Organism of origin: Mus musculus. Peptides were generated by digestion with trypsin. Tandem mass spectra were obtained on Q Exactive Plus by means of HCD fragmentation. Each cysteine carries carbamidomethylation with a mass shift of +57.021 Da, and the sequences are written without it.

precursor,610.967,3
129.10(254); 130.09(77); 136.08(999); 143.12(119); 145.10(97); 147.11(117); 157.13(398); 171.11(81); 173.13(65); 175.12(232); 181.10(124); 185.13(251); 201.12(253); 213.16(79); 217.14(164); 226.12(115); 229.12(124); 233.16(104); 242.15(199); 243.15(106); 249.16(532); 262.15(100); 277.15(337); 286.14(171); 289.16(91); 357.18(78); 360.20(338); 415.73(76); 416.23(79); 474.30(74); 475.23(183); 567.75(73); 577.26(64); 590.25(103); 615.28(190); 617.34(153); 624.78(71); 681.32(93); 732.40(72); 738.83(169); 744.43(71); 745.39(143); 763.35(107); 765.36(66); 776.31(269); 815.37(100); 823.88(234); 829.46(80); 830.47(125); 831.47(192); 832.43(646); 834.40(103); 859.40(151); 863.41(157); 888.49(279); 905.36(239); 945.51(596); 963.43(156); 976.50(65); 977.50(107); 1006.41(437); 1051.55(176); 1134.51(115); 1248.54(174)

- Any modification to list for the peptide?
  No modifications to list.

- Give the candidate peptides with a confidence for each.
  LAGLDINKTEGEDDGQR
Match confidence: secure, 99%
Next best: -

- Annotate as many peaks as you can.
  * 157.13 = a2
* 175.12 = y1
* 185.13 = b2
* 242.15 = b3
* 286.14 = int GLD
* 357.18 = int AGLD
* 360.20 = y3
* 475.23 = y4
* 567.75 = y10 2+
* 590.25 = y5
* 624.78 = y11 2+
* 681.32 = y12 2+
* 738.83 = y13 2+
* 776.31 = y7
* 815.37 = y15-NH3 2+
* 823.88 = y15 2+
* 859.40 = y16 2+
* 905.36 = y8
* 1006.41 = y9
* 1134.51 = y10
* 1248.54 = y11

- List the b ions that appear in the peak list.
  b2 and b3.

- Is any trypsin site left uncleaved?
  1, located after K8.

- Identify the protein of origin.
  cAMP-dependent protein kinase inhibitor alpha (Pkia, P63248), residues 42 to 58.